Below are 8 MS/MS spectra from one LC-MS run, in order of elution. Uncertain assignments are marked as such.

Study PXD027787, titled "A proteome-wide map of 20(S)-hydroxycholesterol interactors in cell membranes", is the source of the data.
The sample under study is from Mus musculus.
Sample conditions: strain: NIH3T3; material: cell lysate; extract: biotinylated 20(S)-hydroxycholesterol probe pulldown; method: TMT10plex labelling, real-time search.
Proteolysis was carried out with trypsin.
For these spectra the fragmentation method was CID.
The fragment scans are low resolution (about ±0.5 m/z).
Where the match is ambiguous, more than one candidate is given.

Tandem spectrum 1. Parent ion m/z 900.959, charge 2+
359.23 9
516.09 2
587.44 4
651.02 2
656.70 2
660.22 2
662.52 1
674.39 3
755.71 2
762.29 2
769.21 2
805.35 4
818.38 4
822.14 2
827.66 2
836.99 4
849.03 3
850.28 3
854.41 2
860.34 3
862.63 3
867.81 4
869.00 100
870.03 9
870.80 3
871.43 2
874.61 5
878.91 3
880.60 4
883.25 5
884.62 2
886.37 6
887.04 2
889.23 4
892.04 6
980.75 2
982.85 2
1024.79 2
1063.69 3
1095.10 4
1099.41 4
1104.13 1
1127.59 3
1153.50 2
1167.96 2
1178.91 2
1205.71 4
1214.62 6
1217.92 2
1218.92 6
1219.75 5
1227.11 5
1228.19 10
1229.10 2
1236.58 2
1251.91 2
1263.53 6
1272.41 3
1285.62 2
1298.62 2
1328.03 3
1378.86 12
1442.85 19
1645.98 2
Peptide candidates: {"[+229.1629]-GTQASPM[+15.9949]QPALDPSR": "very likely, 90%"}
Matched intensity: 12%
Assignments:
359.23 9 y(3)
516.09 2 ?
587.44 4 ?
651.02 2 ?
656.70 2 ?
660.22 2 ?
662.52 1 ?
674.39 3 b(5)
755.71 2 ?
762.29 2 ?
769.21 2 ?
805.35 4 ?
818.38 4 ?
822.14 2 ?
827.66 2 ?
836.99 4 ?
849.03 3 ?
850.28 3 ?
854.41 2 ?
860.34 3 ?
862.63 3 ?
867.81 4 ?
869.00 100 ?
870.03 9 ?
870.80 3 ?
871.43 2 ?
874.61 5 ?
878.91 3 ?
880.60 4 ?
883.25 5 ?
884.62 2 ?
886.37 6 ?
887.04 2 ?
889.23 4 ?
892.04 6 precursor-H2O(2+)
980.75 2 ?
982.85 2 ?
1024.79 2 ?
1063.69 3 ?
1095.10 4 ?
1099.41 4 ?
1104.13 1 ?
1127.59 3 y(10)
1153.50 2 ?
1167.96 2 ?
1178.91 2 ?
1205.71 4 ?
1214.62 6 ?
1217.92 2 ?
1218.92 6 ?
1219.75 5 ?
1227.11 5 ?
1228.19 10 ?
1229.10 2 ?
1236.58 2 ?
1251.91 2 ?
1263.53 6 ?
1272.41 3 ?
1285.62 2 ?
1298.62 2 ?
1328.03 3 ?
1378.86 12 ?
1442.85 19 b(12)
1645.98 2 ?

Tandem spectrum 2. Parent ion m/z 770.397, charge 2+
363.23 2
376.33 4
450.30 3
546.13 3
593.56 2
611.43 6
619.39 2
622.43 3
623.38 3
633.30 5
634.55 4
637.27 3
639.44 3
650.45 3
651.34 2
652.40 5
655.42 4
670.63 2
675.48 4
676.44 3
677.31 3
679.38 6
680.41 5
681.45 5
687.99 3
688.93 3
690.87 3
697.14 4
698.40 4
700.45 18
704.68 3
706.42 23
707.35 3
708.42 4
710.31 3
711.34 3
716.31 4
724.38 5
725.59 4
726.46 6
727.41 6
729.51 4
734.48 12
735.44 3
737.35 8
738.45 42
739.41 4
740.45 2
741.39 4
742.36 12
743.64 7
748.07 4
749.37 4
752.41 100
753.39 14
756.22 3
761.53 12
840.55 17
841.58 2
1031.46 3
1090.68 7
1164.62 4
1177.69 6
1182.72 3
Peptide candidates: {"[+229.1629]-QGPSTPPPVSSQE": "very likely, 90%"}
Matched intensity: 17%
Assignments:
363.23 2 y(3)
376.33 4 ?
450.30 3 y(4)
546.13 3 ?
593.56 2 ?
611.43 6 ?
619.39 2 ?
622.43 3 ?
623.38 3 ?
633.30 5 ?
634.55 4 ?
637.27 3 ?
639.44 3 ?
650.45 3 ?
651.34 2 ?
652.40 5 ?
655.42 4 ?
670.63 2 ?
675.48 4 ?
676.44 3 ?
677.31 3 ?
679.38 6 ?
680.41 5 ?
681.45 5 ?
687.99 3 ?
688.93 3 ?
690.87 3 ?
697.14 4 ?
698.40 4 ?
700.45 18 b(5)
704.68 3 ?
706.42 23 ?
707.35 3 ?
708.42 4 ?
710.31 3 ?
711.34 3 ?
716.31 4 ?
724.38 5 ?
725.59 4 ?
726.46 6 y(7)-NH3
727.41 6 ?
729.51 4 ?
734.48 12 ?
735.44 3 ?
737.35 8 ?
738.45 42 ?
739.41 4 ?
740.45 2 ?
741.39 4 ?
742.36 12 ?
743.64 7 ?
748.07 4 ?
749.37 4 ?
752.41 100 ?
753.39 14 ?
756.22 3 ?
761.53 12 precursor-H2O(2+)
840.55 17 y(8)
841.58 2 y(8) 13C
1031.46 3 ?
1090.68 7 b(9)
1164.62 4 y(12)-H2O
1177.69 6 b(10)
1182.72 3 y(12)

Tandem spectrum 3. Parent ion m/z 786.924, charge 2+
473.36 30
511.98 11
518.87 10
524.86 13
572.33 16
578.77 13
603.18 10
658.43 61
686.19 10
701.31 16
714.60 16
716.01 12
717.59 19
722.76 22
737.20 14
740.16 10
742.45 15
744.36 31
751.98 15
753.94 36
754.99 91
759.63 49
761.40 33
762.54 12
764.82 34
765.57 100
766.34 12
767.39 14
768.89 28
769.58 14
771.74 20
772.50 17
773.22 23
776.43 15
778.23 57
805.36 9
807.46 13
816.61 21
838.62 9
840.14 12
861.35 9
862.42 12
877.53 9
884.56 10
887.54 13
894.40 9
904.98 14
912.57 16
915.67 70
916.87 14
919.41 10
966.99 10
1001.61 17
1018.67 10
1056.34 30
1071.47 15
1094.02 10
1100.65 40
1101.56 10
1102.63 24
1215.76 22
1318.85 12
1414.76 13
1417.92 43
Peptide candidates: {"[+229.1629]-QDVTLEPSPTTR": "very likely, 90%"}
Matched intensity: 26%
Assignments:
473.36 30 b(2)
511.98 11 ?
518.87 10 ?
524.86 13 ?
572.33 16 b(3)
578.77 13 ?
603.18 10 ?
658.43 61 y(6)
686.19 10 ?
701.31 16 ?
714.60 16 ?
716.01 12 ?
717.59 19 ?
722.76 22 ?
737.20 14 ?
740.16 10 ?
742.45 15 ?
744.36 31 ?
751.98 15 ?
753.94 36 ?
754.99 91 ?
759.63 49 ?
761.40 33 ?
762.54 12 ?
764.82 34 ?
765.57 100 ?
766.34 12 ?
767.39 14 ?
768.89 28 ?
769.58 14 b(5)-NH3
771.74 20 ?
772.50 17 ?
773.22 23 ?
776.43 15 ?
778.23 57 precursor-H2O(2+)
805.36 9 ?
807.46 13 ?
816.61 21 ?
838.62 9 ?
840.14 12 ?
861.35 9 ?
862.42 12 ?
877.53 9 ?
884.56 10 ?
887.54 13 a(6)
894.40 9 ?
904.98 14 ?
912.57 16 ?
915.67 70 b(6)
916.87 14 b(6) 13C
919.41 10 ?
966.99 10 ?
1001.61 17 y(9)
1018.67 10 ?
1056.34 30 ?
1071.47 15 ?
1094.02 10 ?
1100.65 40 y(10)
1101.56 10 y(10) 13C
1102.63 24 ?
1215.76 22 y(11)
1318.85 12 ?
1414.76 13 ?
1417.92 43 ?

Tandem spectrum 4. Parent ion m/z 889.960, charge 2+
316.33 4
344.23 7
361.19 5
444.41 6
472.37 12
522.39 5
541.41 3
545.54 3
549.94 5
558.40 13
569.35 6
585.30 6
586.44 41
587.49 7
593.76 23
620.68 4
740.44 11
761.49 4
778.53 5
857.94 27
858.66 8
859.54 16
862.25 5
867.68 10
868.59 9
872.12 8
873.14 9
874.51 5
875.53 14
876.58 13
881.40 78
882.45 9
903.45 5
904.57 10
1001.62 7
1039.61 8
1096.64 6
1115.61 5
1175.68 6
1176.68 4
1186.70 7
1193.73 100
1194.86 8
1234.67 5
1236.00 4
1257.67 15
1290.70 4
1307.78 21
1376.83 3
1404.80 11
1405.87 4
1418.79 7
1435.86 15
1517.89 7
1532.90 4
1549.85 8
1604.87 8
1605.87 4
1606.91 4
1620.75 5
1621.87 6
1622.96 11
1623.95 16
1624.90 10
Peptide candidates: {"[+229.1629]-NQNPGFNNAAFISR": "near certain, 99%"}
Matched intensity: 67%
Assignments:
316.33 4 a(1)
344.23 7 b(1)
361.19 5 ?
444.41 6 a(2)
472.37 12 b(2)
522.39 5 y(4)
541.41 3 ?
545.54 3 ?
549.94 5 ?
558.40 13 a(3)
569.35 6 b(3)-NH3
585.30 6 ?
586.44 41 b(3)
587.49 7 b(3) 13C
593.76 23 ?
620.68 4 ?
740.44 11 b(5)
761.49 4 y(7)-NH3
778.53 5 y(7)
857.94 27 ?
858.66 8 ?
859.54 16 a(6)
862.25 5 ?
867.68 10 ?
868.59 9 ?
872.12 8 ?
873.14 9 ?
874.51 5 y(8)-H2O
875.53 14 y(8)-NH3
876.58 13 ?
881.40 78 precursor-H2O(2+)
882.45 9 ?
903.45 5 ?
904.57 10 ?
1001.62 7 b(7)
1039.61 8 y(9)
1096.64 6 y(10)
1115.61 5 b(8)
1175.68 6 y(11)-H2O
1176.68 4 ?
1186.70 7 b(9)
1193.73 100 y(11)
1194.86 8 y(11) 13C
1234.67 5 ?
1236.00 4 ?
1257.67 15 b(10)
1290.70 4 y(12)-NH3
1307.78 21 y(12)
1376.83 3 a(11)
1404.80 11 b(11)
1405.87 4 b(11) 13C
1418.79 7 y(13)-NH3
1435.86 15 y(13)
1517.89 7 b(12)
1532.90 4 ?
1549.85 8 ?
1604.87 8 b(13)
1605.87 4 b(13) 13C
1606.91 4 ?
1620.75 5 ?
1621.87 6 ?
1622.96 11 ?
1623.95 16 ?
1624.90 10 ?

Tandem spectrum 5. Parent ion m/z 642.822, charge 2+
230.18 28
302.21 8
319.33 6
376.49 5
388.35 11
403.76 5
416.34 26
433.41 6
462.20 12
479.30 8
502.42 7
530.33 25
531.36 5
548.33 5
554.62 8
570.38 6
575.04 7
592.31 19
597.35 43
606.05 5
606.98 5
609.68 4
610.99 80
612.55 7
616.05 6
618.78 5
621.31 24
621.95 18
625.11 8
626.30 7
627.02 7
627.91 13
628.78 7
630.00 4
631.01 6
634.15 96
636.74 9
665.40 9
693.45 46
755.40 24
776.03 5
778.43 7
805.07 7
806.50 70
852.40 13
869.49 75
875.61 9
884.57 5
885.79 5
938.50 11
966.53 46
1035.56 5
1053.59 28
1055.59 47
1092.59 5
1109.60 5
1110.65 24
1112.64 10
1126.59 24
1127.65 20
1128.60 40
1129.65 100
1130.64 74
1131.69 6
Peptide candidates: {"[+229.1629]-WNYLC[+57.0215]SGR": "near certain, 99%"}
Matched intensity: 46%
Assignments:
230.18 28 ?
302.21 8 y(3)-NH3
319.33 6 y(3)
376.49 5 ?
388.35 11 a(1)
403.76 5 ?
416.34 26 b(1)
433.41 6 ?
462.20 12 y(4)-NH3
479.30 8 y(4)
502.42 7 a(2)
530.33 25 b(2)
531.36 5 b(2) 13C
548.33 5 ?
554.62 8 ?
570.38 6 ?
575.04 7 ?
592.31 19 y(5)
597.35 43 ?
606.05 5 ?
606.98 5 ?
609.68 4 ?
610.99 80 ?
612.55 7 ?
616.05 6 ?
618.78 5 ?
621.31 24 ?
621.95 18 ?
625.11 8 ?
626.30 7 ?
627.02 7 ?
627.91 13 ?
628.78 7 ?
630.00 4 ?
631.01 6 ?
634.15 96 precursor-H2O(2+)
636.74 9 ?
665.40 9 a(3)
693.45 46 b(3)
755.40 24 y(6)
776.03 5 ?
778.43 7 ?
805.07 7 ?
806.50 70 b(4)
852.40 13 y(7)-NH3
869.49 75 y(7)
875.61 9 ?
884.57 5 ?
885.79 5 ?
938.50 11 a(5)
966.53 46 b(5)
1035.56 5 b(6)-H2O
1053.59 28 b(6)
1055.59 47 ?
1092.59 5 b(7)-H2O
1109.60 5 ?
1110.65 24 b(7)
1112.64 10 ?
1126.59 24 ?
1127.65 20 ?
1128.60 40 ?
1129.65 100 ?
1130.64 74 ?
1131.69 6 ?

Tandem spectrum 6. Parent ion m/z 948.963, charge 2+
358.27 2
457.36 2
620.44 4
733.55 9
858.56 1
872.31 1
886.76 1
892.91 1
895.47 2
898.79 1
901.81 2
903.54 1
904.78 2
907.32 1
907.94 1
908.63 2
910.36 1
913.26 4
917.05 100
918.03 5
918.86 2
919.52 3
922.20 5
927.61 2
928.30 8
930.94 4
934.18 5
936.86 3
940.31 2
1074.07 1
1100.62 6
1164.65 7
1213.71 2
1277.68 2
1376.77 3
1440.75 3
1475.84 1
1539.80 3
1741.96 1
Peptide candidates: {"[+229.1629]-QVYLPM[+15.9949]SYC[+57.0215]YATR": "very likely, 90%"}
Matched intensity: 16%
Assignments:
358.27 2 b(1)
457.36 2 b(2)
620.44 4 b(3)
733.55 9 b(4)
858.56 1 ?
872.31 1 ?
886.76 1 ?
892.91 1 ?
895.47 2 ?
898.79 1 ?
901.81 2 ?
903.54 1 ?
904.78 2 ?
907.32 1 ?
907.94 1 ?
908.63 2 ?
910.36 1 ?
913.26 4 ?
917.05 100 ?
918.03 5 ?
918.86 2 ?
919.52 3 ?
922.20 5 ?
927.61 2 ?
928.30 8 ?
930.94 4 ?
934.18 5 ?
936.86 3 ?
940.31 2 ?
1074.07 1 ?
1100.62 6 ?
1164.65 7 y(9)
1213.71 2 ?
1277.68 2 y(10)
1376.77 3 ?
1440.75 3 y(11)
1475.84 1 ?
1539.80 3 y(12)
1741.96 1 ?

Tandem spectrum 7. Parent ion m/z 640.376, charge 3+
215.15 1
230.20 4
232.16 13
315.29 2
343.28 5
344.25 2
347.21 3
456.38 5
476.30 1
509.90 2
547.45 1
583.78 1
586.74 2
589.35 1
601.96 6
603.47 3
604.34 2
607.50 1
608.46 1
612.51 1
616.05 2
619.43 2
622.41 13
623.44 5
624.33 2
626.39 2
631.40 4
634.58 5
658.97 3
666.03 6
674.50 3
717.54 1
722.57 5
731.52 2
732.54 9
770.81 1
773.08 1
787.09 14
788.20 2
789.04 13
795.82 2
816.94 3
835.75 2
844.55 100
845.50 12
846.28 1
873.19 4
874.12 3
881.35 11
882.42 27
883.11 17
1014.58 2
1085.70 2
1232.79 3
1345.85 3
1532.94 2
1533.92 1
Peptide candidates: {"[+229.1629]-LEESTDNILSIVK[+229.1629]": "toss-up, 60%", "[+229.1629]-K[+229.1629]GEAERGGAGGGGK[+229.1629] as its M+1 isotope": "long shot, 10%"}
More than one sequence is compatible with the scan.
Assignments (top candidate):
215.15 1 ?
230.20 4 ?
232.16 13 ?
315.29 2 ?
343.28 5 b(1)
344.25 2 ?
347.21 3 ?
456.38 5 ?
476.30 1 ?
509.90 2 ?
547.45 1 ?
583.78 1 ?
586.74 2 ?
589.35 1 ?
601.96 6 ?
603.47 3 ?
604.34 2 ?
607.50 1 ?
608.46 1 ?
612.51 1 ?
616.05 2 ?
619.43 2 ?
622.41 13 ?
623.44 5 ?
624.33 2 ?
626.39 2 ?
631.40 4 ?
634.58 5 precursor-H2O(3+)
658.97 3 ?
666.03 6 ?
674.50 3 ?
717.54 1 ?
722.57 5 ?
731.52 2 ?
732.54 9 ?
770.81 1 ?
773.08 1 ?
787.09 14 ?
788.20 2 ?
789.04 13 y(12)(2+)
795.82 2 ?
816.94 3 ?
835.75 2 ?
844.55 100 ?
845.50 12 ?
846.28 1 ?
873.19 4 ?
874.12 3 ?
881.35 11 ?
882.42 27 ?
883.11 17 ?
1014.58 2 ?
1085.70 2 ?
1232.79 3 ?
1345.85 3 ?
1532.94 2 ?
1533.92 1 ?

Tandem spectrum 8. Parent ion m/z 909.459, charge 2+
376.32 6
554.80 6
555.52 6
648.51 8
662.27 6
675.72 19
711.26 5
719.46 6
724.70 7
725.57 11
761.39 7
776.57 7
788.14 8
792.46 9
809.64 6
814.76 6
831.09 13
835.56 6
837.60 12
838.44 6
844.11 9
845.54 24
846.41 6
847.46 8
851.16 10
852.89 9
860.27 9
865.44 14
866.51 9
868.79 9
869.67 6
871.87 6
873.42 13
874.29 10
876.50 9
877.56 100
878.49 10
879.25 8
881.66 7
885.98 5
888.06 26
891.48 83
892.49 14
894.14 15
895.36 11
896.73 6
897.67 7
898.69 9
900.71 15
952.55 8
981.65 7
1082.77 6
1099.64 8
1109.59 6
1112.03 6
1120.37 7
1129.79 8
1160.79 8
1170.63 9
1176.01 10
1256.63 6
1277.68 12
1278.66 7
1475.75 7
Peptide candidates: {"[+229.1629]-LAAYAFDC[+57.0215]DEGK[+229.1629]": "very likely, 90%"}
Matched intensity: 13%
Assignments:
376.32 6 y(1)
554.80 6 ?
555.52 6 ?
648.51 8 b(4)
662.27 6 ?
675.72 19 ?
711.26 5 ?
719.46 6 b(5)
724.70 7 ?
725.57 11 ?
761.39 7 ?
776.57 7 ?
788.14 8 ?
792.46 9 ?
809.64 6 ?
814.76 6 ?
831.09 13 ?
835.56 6 ?
837.60 12 y(5)
838.44 6 y(5) 13C
844.11 9 ?
845.54 24 ?
846.41 6 ?
847.46 8 ?
851.16 10 ?
852.89 9 ?
860.27 9 ?
865.44 14 ?
866.51 9 ?
868.79 9 ?
869.67 6 ?
871.87 6 ?
873.42 13 ?
874.29 10 ?
876.50 9 ?
877.56 100 ?
878.49 10 ?
879.25 8 ?
881.66 7 ?
885.98 5 ?
888.06 26 ?
891.48 83 ?
892.49 14 ?
894.14 15 ?
895.36 11 ?
896.73 6 ?
897.67 7 ?
898.69 9 ?
900.71 15 precursor-H2O(2+)
952.55 8 y(6)
981.65 7 b(7)
1082.77 6 ?
1099.64 8 y(7)
1109.59 6 ?
1112.03 6 ?
1120.37 7 ?
1129.79 8 ?
1160.79 8 ?
1170.63 9 y(8)
1176.01 10 ?
1256.63 6 b(9)
1277.68 12 ?
1278.66 7 ?
1475.75 7 y(11)